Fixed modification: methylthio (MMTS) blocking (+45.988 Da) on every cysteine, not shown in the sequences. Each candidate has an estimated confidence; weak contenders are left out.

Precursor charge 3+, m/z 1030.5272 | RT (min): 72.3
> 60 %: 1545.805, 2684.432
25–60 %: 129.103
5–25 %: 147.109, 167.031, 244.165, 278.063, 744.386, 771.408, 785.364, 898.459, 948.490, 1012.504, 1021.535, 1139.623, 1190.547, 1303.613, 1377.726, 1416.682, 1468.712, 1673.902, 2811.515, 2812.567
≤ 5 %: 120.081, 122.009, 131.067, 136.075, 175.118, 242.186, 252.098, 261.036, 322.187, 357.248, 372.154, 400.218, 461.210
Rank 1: CQKPSESELAALLKPASTQIQQIQEFR (prob. 90%)
Mods: only the fixed ones
Elemental formula: C133H221N37O43S2
Monoisotopic mass: 3088.5685 Da
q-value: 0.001
Observed mass: 3088.560 Da
Peak annotations:
175.118: y1
322.187: y2
948.490: y7
1377.726: y11
1545.805: y13
1673.902: y14
2684.432: y24
2812.567: y25
278.063: b2
1303.613: b12
1416.682: b13
261.036: b2-NH3
122.009: a1
242.186: internal LK
120.081: immonium F

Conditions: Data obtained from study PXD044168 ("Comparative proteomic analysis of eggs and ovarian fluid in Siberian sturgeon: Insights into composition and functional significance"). The sample comes from Acipenser baerii. Digestion protease: trypsin. Source instrument: Orbitrap Exploris 480.